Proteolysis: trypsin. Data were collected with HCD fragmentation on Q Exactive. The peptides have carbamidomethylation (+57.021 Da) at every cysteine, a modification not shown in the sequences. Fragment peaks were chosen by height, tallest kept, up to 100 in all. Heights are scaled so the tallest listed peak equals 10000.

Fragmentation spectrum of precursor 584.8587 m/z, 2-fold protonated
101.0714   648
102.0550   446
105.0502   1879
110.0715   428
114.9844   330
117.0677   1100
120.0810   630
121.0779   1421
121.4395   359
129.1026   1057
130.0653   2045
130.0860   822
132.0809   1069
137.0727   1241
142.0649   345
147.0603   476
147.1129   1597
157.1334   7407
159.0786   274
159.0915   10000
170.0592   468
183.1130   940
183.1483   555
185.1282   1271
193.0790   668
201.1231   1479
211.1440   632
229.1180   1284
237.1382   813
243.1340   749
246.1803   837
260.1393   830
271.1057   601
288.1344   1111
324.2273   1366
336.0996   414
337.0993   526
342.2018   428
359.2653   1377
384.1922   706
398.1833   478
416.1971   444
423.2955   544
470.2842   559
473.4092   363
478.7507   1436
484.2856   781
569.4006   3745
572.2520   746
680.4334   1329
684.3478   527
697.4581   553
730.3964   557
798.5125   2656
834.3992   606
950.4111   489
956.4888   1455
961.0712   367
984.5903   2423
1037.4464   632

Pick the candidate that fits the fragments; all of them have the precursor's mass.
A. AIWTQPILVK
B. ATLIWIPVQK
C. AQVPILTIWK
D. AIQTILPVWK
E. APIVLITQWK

The answer is A. Matching the b and y ions to the spectrum gives 8 for A, 1 for B, 1 for C, 3 for D and 1 for E.

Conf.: confident, 99%
Peak assignments: 159.0915 imm W | 157.1334 a2 | 569.4006 y5 | 798.5125 y7 | 984.5903 y8 | 147.1129 y1 | 359.2653 y3 | 324.2273 int PIL | 680.4334 y6-NH3 | 185.1282 b2 | 288.1344 int WT | 129.1026 y1-H2O | 246.1803 y2 | 260.1393 int WT-CO | 130.0860 y1-NH3 | 484.2856 y8-NH3(2+) | 101.0714 imm Q | 211.1440 int PI | 183.1483 int PI-CO | 697.4581 y6 | 423.2955 int PILV